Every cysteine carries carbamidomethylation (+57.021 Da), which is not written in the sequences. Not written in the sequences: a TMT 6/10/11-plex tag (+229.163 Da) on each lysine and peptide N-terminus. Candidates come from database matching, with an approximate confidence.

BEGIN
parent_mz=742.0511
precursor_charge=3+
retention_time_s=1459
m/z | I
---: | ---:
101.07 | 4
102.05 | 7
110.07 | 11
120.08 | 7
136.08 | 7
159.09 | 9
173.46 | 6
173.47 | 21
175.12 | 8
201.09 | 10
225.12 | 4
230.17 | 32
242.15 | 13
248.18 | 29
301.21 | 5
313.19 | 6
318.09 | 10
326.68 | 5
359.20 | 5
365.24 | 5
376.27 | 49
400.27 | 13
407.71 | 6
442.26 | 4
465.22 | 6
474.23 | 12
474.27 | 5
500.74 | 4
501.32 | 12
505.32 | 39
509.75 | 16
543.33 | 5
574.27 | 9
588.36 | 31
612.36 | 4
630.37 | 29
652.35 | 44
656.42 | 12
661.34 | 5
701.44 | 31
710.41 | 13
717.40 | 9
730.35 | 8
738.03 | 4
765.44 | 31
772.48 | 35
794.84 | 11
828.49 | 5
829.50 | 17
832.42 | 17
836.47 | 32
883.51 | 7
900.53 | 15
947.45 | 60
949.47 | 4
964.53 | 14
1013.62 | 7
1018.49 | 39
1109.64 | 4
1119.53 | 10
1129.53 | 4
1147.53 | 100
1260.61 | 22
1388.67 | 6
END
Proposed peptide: AVTESDDAELQALM(ox)EK
Probability: 0.99
Competing matches: -
Mods: oxidation on M14
Chemical formula: C88[13C]8H160N20[15N]2O35S
Calculated monoisotopic mass: 2223.1346 Da
Error: -1.4 ppm
Matched intensity: 73%
Cleavages seen: 15 of 15
Observed mass: 2223.131 Da
Residues whose order the peaks leave open: none
Peak identities: 1147.53 b9+, 947.45 b7+, 376.27 y1+, 652.35 y3+, 1018.49 b8+, 505.32 y2+, 772.48 y5-CH4SO+, 836.47 y5+, 230.17 tag ion, 765.44 y4+, 701.44 y4-CH4SO+, 588.36 y3-CH4SO+, 630.37 b4+, 1260.61 b10+, 832.42 b6+, 900.53 y6-CH4SO+, 964.53 y6+, 400.27 b2+, 242.15 int. LQ, 501.32 b3+, 318.09 int. SDD, 1119.53 a9+, 201.09 int. AE, 717.40 b5+, 102.05 immonium E, 313.19 int. LQA, 1388.67 b11+, 326.68 y3++, 301.21 b1+, 101.07 immonium Q, 1129.53 b9-H2O+, 612.36 b4-H2O+
Probably co-isolated: IEAIPQIDK, charge 2, m/z 742.96; its peaks: 543.33 b3+, 656.42 b4+, 829.50 y5+, 1013.62 y7+, 1109.64 b8+

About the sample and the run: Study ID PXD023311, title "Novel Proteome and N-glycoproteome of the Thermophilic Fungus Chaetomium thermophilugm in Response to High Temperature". The biological material was derived from Thermochaetoides thermophila. Recorded for this sample: strain: CGMCC 3.17990; material: mycelium; medium: CCM medium; time: 3 days growth; temperature: 30, 50 and 55 °C mixed in one TMT set; fraction: 4. Enzyme: trypsin. The measurements used Q Exactive Plus as the mass spectrometer and HCD for fragmentation.